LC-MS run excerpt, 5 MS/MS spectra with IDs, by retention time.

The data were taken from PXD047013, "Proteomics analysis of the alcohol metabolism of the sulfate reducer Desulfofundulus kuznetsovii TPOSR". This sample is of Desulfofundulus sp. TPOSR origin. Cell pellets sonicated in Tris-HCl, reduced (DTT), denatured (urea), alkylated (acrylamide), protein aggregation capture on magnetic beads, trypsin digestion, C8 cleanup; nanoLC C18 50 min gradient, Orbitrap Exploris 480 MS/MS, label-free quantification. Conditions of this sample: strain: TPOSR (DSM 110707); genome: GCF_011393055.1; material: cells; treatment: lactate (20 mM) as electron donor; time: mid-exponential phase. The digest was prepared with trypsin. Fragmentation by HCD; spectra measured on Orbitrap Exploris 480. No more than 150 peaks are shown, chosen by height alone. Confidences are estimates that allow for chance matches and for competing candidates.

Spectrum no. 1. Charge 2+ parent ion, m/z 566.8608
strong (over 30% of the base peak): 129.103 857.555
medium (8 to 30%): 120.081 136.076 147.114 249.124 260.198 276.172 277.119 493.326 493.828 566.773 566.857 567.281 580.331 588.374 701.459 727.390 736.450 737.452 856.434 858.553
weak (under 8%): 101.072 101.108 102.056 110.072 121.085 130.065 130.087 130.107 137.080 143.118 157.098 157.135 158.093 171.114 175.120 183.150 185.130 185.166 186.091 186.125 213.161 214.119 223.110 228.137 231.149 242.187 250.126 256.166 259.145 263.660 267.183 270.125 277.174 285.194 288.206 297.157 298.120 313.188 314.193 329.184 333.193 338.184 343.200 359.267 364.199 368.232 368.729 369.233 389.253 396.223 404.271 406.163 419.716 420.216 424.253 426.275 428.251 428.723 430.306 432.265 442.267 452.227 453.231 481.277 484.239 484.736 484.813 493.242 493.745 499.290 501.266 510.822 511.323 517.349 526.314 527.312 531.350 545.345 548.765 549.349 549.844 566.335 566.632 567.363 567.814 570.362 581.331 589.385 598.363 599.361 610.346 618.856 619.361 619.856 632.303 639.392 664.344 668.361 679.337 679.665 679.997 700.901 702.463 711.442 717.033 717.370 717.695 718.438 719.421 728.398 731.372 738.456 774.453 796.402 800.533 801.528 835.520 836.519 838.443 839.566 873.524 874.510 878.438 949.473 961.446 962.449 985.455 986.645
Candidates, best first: {"FKGVLGTAVLK": "99%"}
Modifications: none | Mass error: +4.8 ppm | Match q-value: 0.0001 | Protein: Pyridine nucleotide-disulfide oxidoreductase (GFC01_07485, A0A6N7IQ26) | Measured neutral mass: 1131.707 Da
Identified fragments: [(101.108, "K immonium"), (120.081, "F immonium"), (121.085, "F immonium M+1"), (129.103, "y1-H2O"), (130.087, "y1-NH3"), (130.107, "y1-H2O M+1"), (147.114, "y1"), (242.187, "y2-H2O"), (259.145, "b2-NH3"), (260.198, "y2"), (276.172, "b2"), (277.174, "b2 M+1"), (285.194, "int(KGV)"), (329.184, "int(GTAV)"), (333.193, "b3"), (343.200, "int(LGTA)"), (359.267, "y3"), (404.271, "a4"), (430.306, "y4"), (432.265, "b4"), (484.813, "y10-NH3++"), (493.326, "y10++"), (493.828, "y10++ M+1"), (517.349, "a5"), (531.350, "y5"), (545.345, "b5"), (566.857, "p++"), (567.363, "p++ M+1"), (570.362, "y6-H2O"), (588.374, "y6"), (701.459, "y7"), (702.463, "y7 M+1"), (774.453, "b8"), (800.533, "y8"), (857.555, "y9"), (858.553, "y9 M+1"), (873.524, "b9")]

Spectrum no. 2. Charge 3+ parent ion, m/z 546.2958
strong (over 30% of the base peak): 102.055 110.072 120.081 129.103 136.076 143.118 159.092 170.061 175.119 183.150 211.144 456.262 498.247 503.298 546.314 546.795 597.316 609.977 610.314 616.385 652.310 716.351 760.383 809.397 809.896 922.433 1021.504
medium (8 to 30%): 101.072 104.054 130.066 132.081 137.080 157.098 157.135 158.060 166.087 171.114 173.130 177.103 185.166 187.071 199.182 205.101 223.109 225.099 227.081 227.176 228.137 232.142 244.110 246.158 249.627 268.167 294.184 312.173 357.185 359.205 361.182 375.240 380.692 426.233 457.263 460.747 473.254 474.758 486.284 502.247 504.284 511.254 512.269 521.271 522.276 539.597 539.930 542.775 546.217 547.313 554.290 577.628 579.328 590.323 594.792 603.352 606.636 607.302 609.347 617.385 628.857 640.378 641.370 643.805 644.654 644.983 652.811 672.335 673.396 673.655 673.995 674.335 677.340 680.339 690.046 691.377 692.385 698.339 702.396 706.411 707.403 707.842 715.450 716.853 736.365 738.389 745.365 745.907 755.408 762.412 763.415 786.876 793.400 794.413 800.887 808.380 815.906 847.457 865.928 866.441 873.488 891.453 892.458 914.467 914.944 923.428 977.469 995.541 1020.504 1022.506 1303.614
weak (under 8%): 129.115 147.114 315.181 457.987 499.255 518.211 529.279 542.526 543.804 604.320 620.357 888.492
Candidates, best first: {"SHPLSVDGEVLQSIR": "99%"}
Modifications: none | Mass error: +4.6 ppm | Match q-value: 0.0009 | Measured neutral mass: 1635.866 Da
Identified fragments: [(101.072, "Q immonium"), (102.055, "E immonium"), (110.072, "H immonium"), (129.115, "R immonium"), (175.119, "y1"), (225.099, "b2"), (375.240, "y3"), (502.247, "b10-H2O++"), (503.298, "y4"), (511.254, "b10++"), (522.276, "b5"), (616.385, "y5"), (617.385, "y5 M+1"), (715.450, "y6"), (736.365, "b7"), (793.400, "b8"), (922.433, "b9"), (923.428, "b9 M+1"), (1021.504, "b10"), (1022.506, "b10 M+1")]
Another precursor seems to contribute: LGGIGHVVAQQVEEATGKETR (4+, m/z 545.55): b2 171.114, b3 228.137, y6 691.377, y7 762.412, y9 1020.504

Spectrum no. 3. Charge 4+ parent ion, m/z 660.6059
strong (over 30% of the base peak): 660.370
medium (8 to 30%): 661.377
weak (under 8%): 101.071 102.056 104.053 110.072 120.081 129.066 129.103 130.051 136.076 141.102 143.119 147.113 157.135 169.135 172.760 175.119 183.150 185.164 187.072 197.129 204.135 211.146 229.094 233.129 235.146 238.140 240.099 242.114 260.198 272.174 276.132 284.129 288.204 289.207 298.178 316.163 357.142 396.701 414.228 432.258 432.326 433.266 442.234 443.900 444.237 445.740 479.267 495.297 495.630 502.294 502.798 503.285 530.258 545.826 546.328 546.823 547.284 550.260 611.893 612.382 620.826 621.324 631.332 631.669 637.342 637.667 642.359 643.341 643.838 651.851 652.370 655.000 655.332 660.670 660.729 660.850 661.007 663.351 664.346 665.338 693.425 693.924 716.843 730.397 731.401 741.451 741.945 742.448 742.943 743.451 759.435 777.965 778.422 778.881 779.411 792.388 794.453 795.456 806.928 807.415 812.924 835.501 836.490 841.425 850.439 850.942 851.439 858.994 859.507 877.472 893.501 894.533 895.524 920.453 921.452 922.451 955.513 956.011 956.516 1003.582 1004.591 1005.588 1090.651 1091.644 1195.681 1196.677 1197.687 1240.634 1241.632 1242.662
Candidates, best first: {"KNM(+15.99)IQVPLSGTTIPHEVIGEFGAGK": "99%"}
Modifications: oxidation on M3 | Mass error: +5.9 ppm | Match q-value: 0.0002 | Measured neutral mass: 2638.394 Da
Identified fragments: [(101.071, "Q immonium"), (102.056, "E immonium"), (104.053, "M immonium"), (110.072, "H immonium"), (120.081, "F immonium"), (129.103, "y1-H2O"), (147.113, "y1"), (204.135, "y2"), (298.178, "int(PLS)"), (316.163, "b5++"), (414.228, "b7++"), (479.267, "y5"), (620.826, "y12++"), (621.324, "y12++ M+1"), (631.332, "b5"), (637.342, "y19+++"), (665.338, "y7"), (730.397, "b6"), (731.401, "b6 M+1"), (778.422, "y8"), (806.928, "y16++"), (841.425, "y17-H2O++"), (850.439, "y17++"), (850.942, "y17++ M+1"), (851.439, "y17++ M+2"), (877.472, "y9"), (955.513, "y19++"), (956.011, "y19++ M+1"), (956.516, "y19++ M+2"), (1240.634, "y12"), (1241.632, "y12 M+1")]

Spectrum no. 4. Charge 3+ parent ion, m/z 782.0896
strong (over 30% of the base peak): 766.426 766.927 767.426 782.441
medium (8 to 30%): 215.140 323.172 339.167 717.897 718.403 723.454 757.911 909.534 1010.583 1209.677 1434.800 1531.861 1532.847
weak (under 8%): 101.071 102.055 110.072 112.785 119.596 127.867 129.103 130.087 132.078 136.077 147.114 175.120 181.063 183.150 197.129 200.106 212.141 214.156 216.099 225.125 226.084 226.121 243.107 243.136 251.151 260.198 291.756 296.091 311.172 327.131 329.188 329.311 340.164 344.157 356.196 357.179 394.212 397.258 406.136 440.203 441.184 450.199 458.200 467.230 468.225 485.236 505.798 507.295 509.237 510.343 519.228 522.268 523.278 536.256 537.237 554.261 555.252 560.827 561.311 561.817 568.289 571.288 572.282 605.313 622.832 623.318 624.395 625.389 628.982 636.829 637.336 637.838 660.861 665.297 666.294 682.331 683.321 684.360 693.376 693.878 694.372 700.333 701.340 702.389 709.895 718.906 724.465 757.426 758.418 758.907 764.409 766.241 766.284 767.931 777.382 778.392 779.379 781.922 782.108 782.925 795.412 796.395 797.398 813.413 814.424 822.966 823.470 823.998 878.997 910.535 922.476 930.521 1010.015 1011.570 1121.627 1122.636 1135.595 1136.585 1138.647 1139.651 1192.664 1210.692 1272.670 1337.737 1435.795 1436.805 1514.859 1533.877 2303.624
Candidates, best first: {"ELNQSQLPPQAQTWVNLHLK": "99%"}
Modifications: none | Mass error: +5.7 ppm | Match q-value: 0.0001 | Protein: UPF0182 protein SAMN02745219_00897 (SAMN02745219_00897, A0A1M6DFG6) | Measured neutral mass: 2343.247 Da
Identified fragments: [(101.071, "Q immonium"), (102.055, "a1"), (110.072, "H immonium"), (129.103, "y1-H2O"), (130.087, "y1-NH3"), (147.114, "y1"), (200.106, "int(QA)"), (215.140, "a2"), (216.099, "int(QS)"), (225.125, "b2-H2O"), (226.121, "int(PQ)"), (243.136, "b2"), (251.151, "int(LH)"), (260.198, "y2"), (323.172, "int(PPQ)"), (329.188, "a3"), (339.167, "b3-H2O"), (344.157, "int(QSQ)"), (356.196, "int(LNQ)"), (357.179, "b3"), (394.212, "int(PPQA)"), (397.258, "y3"), (458.200, "int(NQSQ)"), (467.230, "b4-H2O"), (485.236, "b4"), (505.798, "y8++"), (510.343, "y4"), (522.268, "int(PPQAQ)"), (554.261, "b5-H2O"), (555.252, "b5-NH3"), (560.827, "y9-H2O++"), (561.311, "y9-NH3++"), (561.817, "y9-NH3++ M+1"), (572.282, "b5"), (623.318, "int(PPQAQT)"), (624.395, "y5"), (660.861, "y11-NH3++"), (682.331, "b6-H2O"), (700.333, "b6"), (701.340, "b6 M+1"), (717.897, "y12++"), (718.403, "y12++ M+1"), (718.906, "y12++ M+2"), (723.454, "y6"), (757.426, "y13-H2O++"), (757.911, "y13-NH3++"), (758.418, "y13-NH3++ M+1"), (766.426, "y13++"), (766.927, "y13++ M+1"), (767.426, "y13++ M+2"), (767.931, "y13++ M+3"), (795.412, "b7-H2O"), (796.395, "b7-NH3"), (797.398, "b7-NH3 M+1"), (813.413, "b7"), (822.966, "y14++"), (823.470, "y14++ M+1"), (909.534, "y7"), (910.535, "y7 M+1"), (930.521, "y16++"), (1010.583, "y8"), (1121.627, "y9-NH3"), (1122.636, "y9-NH3 M+1"), (1135.595, "b10"), (1138.647, "y9"), (1139.651, "y9 M+1"), (1192.664, "y10-NH3"), (1209.677, "y10"), (1337.737, "y11"), (1434.800, "y12"), (1435.795, "y12 M+1"), (1436.805, "y12 M+2"), (1531.861, "y13")]

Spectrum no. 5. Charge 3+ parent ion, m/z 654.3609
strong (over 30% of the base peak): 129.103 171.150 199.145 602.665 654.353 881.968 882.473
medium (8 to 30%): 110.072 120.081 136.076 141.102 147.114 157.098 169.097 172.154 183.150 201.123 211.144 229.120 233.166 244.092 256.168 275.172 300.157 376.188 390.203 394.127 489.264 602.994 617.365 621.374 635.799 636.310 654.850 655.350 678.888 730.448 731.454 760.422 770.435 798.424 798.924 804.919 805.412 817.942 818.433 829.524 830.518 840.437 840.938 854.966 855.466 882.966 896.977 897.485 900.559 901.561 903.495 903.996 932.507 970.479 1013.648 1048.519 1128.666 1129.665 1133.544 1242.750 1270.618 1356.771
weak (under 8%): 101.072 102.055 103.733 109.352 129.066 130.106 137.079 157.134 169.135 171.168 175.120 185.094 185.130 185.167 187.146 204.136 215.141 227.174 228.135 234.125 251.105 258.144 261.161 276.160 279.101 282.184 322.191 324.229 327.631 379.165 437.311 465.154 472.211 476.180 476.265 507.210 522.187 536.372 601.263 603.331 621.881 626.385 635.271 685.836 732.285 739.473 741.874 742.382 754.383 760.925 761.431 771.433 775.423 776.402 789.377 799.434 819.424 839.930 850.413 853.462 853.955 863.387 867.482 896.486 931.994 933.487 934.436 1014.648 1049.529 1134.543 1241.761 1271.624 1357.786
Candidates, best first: {"VVGADYDLDLAVLKVDAGK": "99%"}
Modifications: none | Mass error: +4.7 ppm | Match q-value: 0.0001 | Protein: Do/DeqQ family serine protease (SAMN02745219_03434, A0A1M6MHR5) | Measured neutral mass: 1960.061 Da
Identified fragments: [(129.103, "y1-H2O"), (130.106, "y1-H2O M+1"), (136.076, "Y immonium"), (137.079, "Y immonium M+1"), (147.114, "y1"), (171.150, "a2"), (172.154, "a2 M+1"), (199.145, "b2"), (204.136, "y2"), (228.135, "int(VGA)"), (244.092, "int(GAD)"), (256.168, "b3"), (258.144, "y3-NH3"), (275.172, "y3"), (300.157, "int(DLA)"), (390.203, "y4"), (394.127, "int(DYD)"), (489.264, "y5"), (507.210, "int(DYDL)"), (617.365, "y6"), (621.374, "y12++"), (621.881, "y12++ M+1"), (678.888, "y13++"), (730.448, "y7"), (731.454, "y7 M+1"), (760.422, "y14++"), (760.925, "y14++ M+1"), (761.431, "y14++ M+2"), (817.942, "y15++"), (829.524, "y8"), (853.462, "y16++"), (881.968, "y17++"), (882.473, "y17++ M+1"), (900.559, "y9"), (901.561, "y9 M+1"), (1013.648, "y10"), (1014.648, "y10 M+1"), (1128.666, "y11"), (1129.665, "y11 M+1"), (1241.761, "y12"), (1356.771, "y13")]